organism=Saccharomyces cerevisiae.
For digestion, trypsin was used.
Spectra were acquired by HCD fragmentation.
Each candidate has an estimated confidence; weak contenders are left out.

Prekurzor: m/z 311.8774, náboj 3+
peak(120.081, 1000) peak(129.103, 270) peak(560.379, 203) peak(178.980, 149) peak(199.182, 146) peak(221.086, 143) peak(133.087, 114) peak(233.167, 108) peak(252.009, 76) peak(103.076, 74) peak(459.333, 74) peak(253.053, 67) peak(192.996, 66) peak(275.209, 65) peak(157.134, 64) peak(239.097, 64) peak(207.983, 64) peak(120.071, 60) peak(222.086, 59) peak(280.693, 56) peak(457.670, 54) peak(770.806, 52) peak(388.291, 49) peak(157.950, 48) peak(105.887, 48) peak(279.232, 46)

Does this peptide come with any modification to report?
None.

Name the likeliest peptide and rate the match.
#1 FLLTALKK	0.98

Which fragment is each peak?
imm F at 120.081 | y1-H2O at 129.103 | a2 at 233.167 | y2 at 275.209 | y5++ at 280.693 | y3 at 388.291 | y4 at 459.333 | y5 at 560.379